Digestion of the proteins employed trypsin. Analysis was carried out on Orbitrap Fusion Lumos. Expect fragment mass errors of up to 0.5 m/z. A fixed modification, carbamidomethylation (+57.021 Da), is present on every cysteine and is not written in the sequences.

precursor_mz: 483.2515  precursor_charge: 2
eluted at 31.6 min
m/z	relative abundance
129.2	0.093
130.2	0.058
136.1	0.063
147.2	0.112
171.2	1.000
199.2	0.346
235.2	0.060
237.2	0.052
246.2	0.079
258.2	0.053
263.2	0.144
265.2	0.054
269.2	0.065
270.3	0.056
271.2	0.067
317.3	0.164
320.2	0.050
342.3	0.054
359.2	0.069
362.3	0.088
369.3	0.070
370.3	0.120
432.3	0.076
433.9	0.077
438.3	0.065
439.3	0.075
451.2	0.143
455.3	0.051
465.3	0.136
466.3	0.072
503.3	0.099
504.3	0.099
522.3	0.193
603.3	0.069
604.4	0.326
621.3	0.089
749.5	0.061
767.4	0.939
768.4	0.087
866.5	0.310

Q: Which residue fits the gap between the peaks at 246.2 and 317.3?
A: Observed difference: 71.1. Matching residue: alanine (A). Residue mass: 71.0.

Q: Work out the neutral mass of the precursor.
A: Mass (neutral) 964.488 Da, computed as (m/z − 1.00728) × 2.

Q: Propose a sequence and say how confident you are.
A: VVM(diox)TADAVK
Posterior probability: 0.90
Not ruled out: nothing close

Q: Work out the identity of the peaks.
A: 147.2 y1; 246.2 y2; 317.3 y3; 432.3 y4; 503.3 y5; 604.4 y6; 767.4 y7; 866.5 y8; 433.9 y8^2+; 199.2 b2; 362.3 b3; 129.2 y1-H2O; 749.5 y7-H2O; 171.2 a2; 621.3 a6; 768.4 y7 iso1

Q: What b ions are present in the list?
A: b2 and b3.

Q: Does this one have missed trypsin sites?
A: There are none.